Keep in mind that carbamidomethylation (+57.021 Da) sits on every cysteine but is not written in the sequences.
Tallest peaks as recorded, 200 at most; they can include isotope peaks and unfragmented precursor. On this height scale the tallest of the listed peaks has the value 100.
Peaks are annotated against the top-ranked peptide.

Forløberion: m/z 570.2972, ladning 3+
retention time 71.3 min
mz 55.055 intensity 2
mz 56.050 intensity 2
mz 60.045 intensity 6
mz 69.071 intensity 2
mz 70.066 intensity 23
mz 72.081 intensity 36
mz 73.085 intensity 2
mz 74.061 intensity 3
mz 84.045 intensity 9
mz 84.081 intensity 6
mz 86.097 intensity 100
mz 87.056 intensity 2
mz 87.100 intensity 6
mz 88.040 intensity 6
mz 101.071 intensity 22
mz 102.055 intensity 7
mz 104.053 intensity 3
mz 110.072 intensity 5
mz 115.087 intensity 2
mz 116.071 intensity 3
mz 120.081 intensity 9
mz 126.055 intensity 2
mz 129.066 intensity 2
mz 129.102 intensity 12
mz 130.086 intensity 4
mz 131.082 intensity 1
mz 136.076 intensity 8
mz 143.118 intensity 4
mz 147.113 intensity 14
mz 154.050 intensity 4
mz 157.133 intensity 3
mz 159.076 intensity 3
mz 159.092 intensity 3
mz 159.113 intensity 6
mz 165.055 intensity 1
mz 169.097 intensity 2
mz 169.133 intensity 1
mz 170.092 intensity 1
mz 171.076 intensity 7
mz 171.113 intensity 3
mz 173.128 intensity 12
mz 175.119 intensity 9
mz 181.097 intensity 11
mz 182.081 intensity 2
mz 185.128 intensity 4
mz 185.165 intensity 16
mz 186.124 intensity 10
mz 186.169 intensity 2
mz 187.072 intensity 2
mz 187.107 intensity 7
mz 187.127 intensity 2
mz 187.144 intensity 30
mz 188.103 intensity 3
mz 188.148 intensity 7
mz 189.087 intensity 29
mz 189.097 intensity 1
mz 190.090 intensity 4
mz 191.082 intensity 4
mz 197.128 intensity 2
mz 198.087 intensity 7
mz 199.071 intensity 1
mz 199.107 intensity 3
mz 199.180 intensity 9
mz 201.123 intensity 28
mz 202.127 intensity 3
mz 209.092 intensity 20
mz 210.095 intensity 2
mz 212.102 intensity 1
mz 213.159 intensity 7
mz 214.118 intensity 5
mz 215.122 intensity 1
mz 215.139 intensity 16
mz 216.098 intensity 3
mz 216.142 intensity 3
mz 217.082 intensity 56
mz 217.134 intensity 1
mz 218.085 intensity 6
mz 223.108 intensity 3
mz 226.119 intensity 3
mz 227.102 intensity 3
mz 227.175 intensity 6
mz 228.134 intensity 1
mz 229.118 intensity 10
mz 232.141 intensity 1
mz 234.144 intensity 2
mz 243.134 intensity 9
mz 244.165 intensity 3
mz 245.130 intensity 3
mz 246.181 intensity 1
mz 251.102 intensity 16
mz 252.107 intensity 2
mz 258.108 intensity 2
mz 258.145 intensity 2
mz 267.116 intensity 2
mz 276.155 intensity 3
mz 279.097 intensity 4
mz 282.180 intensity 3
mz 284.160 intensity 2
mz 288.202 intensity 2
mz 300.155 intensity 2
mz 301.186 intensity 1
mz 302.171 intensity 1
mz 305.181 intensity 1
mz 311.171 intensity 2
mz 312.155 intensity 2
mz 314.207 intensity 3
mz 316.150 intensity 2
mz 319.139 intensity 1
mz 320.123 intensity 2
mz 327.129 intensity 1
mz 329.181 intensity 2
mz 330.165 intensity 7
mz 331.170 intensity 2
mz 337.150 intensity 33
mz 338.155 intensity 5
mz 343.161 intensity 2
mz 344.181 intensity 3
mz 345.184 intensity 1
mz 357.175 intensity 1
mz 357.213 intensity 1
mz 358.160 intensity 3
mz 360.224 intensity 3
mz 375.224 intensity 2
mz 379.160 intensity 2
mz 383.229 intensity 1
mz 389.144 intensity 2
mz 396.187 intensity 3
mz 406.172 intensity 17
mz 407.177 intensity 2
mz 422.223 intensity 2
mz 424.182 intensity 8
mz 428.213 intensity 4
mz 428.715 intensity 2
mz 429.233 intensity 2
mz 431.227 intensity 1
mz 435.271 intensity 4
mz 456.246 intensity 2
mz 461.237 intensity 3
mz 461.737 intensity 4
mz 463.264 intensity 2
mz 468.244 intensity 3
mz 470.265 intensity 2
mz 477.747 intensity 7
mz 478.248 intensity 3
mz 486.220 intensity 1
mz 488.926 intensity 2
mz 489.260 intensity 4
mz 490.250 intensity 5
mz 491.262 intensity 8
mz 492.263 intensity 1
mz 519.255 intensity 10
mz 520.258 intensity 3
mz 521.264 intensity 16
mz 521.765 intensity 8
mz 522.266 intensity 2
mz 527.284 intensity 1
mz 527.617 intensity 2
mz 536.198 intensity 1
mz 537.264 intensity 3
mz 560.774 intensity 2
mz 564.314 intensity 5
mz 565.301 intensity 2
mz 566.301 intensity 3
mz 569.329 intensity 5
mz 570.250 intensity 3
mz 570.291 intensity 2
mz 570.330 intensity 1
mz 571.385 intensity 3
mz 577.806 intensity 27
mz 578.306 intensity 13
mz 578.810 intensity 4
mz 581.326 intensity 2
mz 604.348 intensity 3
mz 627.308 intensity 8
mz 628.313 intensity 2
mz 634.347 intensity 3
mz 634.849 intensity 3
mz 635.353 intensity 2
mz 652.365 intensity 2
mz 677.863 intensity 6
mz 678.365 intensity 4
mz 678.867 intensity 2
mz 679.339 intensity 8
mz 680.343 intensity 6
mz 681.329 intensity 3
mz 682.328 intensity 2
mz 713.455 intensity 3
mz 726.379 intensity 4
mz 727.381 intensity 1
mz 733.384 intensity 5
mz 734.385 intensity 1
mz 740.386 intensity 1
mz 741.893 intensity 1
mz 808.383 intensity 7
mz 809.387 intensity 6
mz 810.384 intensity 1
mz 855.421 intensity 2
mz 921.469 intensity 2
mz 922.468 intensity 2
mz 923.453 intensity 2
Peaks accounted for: 147.113 (y1 +K); 74.061 (y1++); 276.155 (y2 +E); 375.224 (y3 +V); 490.250 (y4 +D); 627.308 (y5 +H); 726.379 (y6 +V); 855.421 (y7 +E); 428.213 (y7++); 477.747 (y8++ +V); 521.264 (y9++ +S); 577.806 (y10++ +L); 634.347 (y11++ +I); 677.863 (y12++ +S); 741.893 (y13++ +Q); 527.284 (y14+++ +P); 227.102 (b2 +EP); 129.102 (y1-H2O); 130.086 (y1-NH3); 258.145 (y2-H2O); 357.213 (y3-H2O); 733.384 (y13-NH3++); 209.092 (b2-H2O); 337.150 (b3-H2O); 424.182 (b4-H2O); 537.264 (b5-H2O); 102.055 (a1); 199.107 (a2); 311.171 (internal QSI-H2O); 314.207 (internal SIL); 316.150 (internal SVE); 329.181 (internal QSI); 429.233 (internal LSVE); 60.045 (S immonium); 70.066 (P immonium); 72.081 (V immonium); 84.045 (E-H2O immonium); 84.081 (K-NH3 immonium); 86.097 (L/I immonium); 88.040 (D immonium); 101.071 (Q immonium); 110.072 (H immonium); 73.085 (V immonium iso1); 87.100 (L/I immonium iso1); 210.095 (b2-H2O iso1); 338.155 (b3-H2O iso1); 428.715 (y7++ iso1); 478.248 (y8++ iso1); 521.765 (y9++ iso1); 522.266 (y9++ iso2); 527.617 (y14+++ iso1); 578.306 (y10++ iso1); 578.810 (y10++ iso2); 628.313 (y5 iso1); 634.849 (y11++ iso1); 635.353 (y11++ iso2); 678.365 (y12++ iso1); 678.867 (y12++ iso2); 727.381 (y6 iso1)
Potential peptides: {"EPQSILSVEVHDVEK": "very high, 99%"}
Calculated monoisotopic mass: 1707.8679 Da
Mass error: +1.1 ppm
Share of listed intensity explained: 43%
Bond coverage: 14 of 14
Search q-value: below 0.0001
Taxon: Cryptococcus neoformans
Neutral mass: 1707.870 Da

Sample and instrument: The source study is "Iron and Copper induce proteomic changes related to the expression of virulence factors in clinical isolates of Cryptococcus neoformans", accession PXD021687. Material from Cryptococcus neoformans VNI was analysed. Experimental condition: strain: clinical isolate 2807 (VNI); material: cytoplasmic protein extract of yeast cells; medium: minimal medium. Enzymatic digestion was performed using trypsin. Acquisition instrument: Q Exactive HF.